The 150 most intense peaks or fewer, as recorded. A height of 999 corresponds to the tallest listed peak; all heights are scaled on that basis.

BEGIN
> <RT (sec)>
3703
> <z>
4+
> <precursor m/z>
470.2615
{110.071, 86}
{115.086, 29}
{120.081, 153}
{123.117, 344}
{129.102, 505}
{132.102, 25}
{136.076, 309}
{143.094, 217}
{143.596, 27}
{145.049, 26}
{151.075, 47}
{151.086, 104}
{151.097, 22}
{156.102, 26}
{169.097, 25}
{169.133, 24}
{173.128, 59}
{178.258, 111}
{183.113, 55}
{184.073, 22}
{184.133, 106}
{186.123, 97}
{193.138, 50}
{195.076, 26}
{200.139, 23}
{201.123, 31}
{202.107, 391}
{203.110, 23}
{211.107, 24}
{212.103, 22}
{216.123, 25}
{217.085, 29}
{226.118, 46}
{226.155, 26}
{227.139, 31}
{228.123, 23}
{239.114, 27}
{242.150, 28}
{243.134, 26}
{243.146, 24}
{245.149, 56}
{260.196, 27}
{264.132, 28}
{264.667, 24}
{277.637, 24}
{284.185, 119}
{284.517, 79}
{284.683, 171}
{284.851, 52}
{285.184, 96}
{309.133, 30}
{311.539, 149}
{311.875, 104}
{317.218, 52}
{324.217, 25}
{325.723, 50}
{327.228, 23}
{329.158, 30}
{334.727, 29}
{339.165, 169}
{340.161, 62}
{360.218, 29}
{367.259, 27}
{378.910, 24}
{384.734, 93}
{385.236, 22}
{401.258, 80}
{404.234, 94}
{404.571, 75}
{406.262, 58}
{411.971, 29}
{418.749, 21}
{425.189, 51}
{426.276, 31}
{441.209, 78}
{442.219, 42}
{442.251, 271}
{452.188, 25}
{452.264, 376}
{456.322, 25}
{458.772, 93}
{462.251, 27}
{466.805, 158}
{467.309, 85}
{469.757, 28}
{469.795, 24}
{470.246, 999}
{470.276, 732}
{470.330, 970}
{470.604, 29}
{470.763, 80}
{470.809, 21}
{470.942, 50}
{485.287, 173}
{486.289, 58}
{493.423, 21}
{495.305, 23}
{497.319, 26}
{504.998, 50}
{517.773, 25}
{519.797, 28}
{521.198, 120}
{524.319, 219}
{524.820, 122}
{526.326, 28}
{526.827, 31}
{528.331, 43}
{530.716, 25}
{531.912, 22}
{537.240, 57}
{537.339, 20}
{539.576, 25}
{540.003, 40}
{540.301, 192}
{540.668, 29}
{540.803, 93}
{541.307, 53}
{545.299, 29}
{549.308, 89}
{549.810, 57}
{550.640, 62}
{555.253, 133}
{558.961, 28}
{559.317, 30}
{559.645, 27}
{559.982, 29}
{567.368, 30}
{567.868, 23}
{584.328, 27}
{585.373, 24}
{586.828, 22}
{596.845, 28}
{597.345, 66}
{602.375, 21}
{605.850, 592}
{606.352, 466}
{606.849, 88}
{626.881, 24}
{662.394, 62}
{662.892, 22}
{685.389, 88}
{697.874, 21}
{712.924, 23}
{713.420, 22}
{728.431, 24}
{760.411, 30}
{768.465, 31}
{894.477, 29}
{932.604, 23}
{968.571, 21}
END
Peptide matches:
#1 NPQNTIYDAKRFIGKI: 99%
Modified residues: none | Formula: C85H136N24O24 | Monoisotopic mass: 1877.0159 Da | Precursor error: +0.5 ppm | Backbone bonds with an ion: 9 of 15 | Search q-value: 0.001 | Protein: Heat shock 70 kDa protein 13 (HSPA13, P48723) | Organism: Homo sapiens | Neutral mass: 1877.017 Da | Stretches of unproven order: N1-P2, N4-T5, A9-I13
Peak annotations: 120.081 = F immonium, 132.102 = y1, 136.076 = Y immonium, 195.076 = b2-NH3, 212.103 = b2, 260.196 = y2, 311.539 = y8^3+, 311.875 = y8^3+ isotope, 317.218 = y3, 340.161 = b3, 404.234 = y10^3+, 404.571 = y10^3+ isotope, 441.209 = int PQNT, 466.805 = y8^2+, 467.309 = y8^2+ isotope, 524.319 = y9^2+, 524.820 = y9^2+ isotope, 537.240 = b5-H2O, 555.253 = b5, 596.845 = y10-H2O^2+, 605.850 = y10^2+, 606.352 = y10^2+ isotope, 606.849 = y10^2+ 2nd isotope, 662.394 = y11^2+, 662.892 = y11^2+ isotope, 932.604 = y8

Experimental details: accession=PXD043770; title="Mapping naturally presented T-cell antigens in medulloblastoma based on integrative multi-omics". Material from Homo sapiens was analysed. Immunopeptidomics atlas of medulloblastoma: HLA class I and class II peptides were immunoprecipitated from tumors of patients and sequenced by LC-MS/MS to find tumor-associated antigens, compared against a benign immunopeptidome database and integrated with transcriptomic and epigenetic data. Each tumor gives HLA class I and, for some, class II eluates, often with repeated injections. Sample details: material: brain tumor tissue; clinical group: medulloblastoma; extract: HLA class II immunoprecipitation (Tü39 and L243). The peptides were not produced by a protease digestion step. Acquisition details: instrument Orbitrap Fusion Lumos, fragmentation HCD.